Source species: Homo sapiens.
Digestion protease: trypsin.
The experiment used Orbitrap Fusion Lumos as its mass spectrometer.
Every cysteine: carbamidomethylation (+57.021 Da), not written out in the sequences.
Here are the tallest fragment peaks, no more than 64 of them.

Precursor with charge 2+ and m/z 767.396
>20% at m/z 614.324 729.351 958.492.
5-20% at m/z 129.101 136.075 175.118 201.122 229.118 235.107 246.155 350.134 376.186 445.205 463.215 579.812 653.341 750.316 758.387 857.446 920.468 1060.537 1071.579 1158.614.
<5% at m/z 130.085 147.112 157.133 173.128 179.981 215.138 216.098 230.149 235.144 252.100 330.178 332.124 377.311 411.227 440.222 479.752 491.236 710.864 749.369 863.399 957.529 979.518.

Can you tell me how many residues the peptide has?
Number of residues: 14.

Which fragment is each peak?
mz,ion
175.118,y(1)
201.122,a(2)
215.138,int(IT)
229.118,b(2)
230.149,int(TK)
235.107,int(FS)
246.155,y(2)
332.124,int(DFS-H2O)
350.134,int(DFS)
376.186,b(3)
445.205,b(4)-H2O
463.215,b(4)
479.752,y(9) 2+
579.812,y(11) 2+
614.324,y(6)
653.341,y(12) 2+
710.864,y(13) 2+
729.351,y(7)
758.387,p-H2O 2+
857.446,y(8)
920.468,b(8)
958.492,y(9)
1071.579,y(10)
1158.614,y(11)

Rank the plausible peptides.
- LDFSITKDPAAEAR [firm]

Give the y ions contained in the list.
y1, y2, y6, y7, y8, y9, y10, y11, y12 and y13.

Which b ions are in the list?
b2, b3, b4 and b8.

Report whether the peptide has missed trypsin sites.
1 missed: after K7.

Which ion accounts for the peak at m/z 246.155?
You are looking at y(2) at m/z 246.155, which corresponds to the last 2 residues (AR), charge 1+.